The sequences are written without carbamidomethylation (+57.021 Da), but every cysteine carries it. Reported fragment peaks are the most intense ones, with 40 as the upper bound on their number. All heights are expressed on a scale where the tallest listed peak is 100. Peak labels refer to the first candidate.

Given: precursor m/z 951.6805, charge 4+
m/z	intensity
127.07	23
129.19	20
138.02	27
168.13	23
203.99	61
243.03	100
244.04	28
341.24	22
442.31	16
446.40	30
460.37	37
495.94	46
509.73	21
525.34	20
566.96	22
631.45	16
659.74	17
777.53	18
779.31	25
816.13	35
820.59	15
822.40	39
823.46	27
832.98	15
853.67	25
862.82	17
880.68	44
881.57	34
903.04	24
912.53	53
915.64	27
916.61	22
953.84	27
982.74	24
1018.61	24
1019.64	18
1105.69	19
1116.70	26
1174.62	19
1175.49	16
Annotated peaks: no ion series assigned
Putative peptide: unassigned
Observed mass: 3802.693 Da

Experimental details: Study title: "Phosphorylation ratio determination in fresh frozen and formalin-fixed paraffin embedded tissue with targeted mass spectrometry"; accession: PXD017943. The analysed material came from Homo sapiens. Sample conditions: material: fresh frozen brain tissue; clinical group: normal brain. Spectrometer: Orbitrap Fusion Lumos. Fragments were measured at unit resolution, so match them within 0.5 m/z.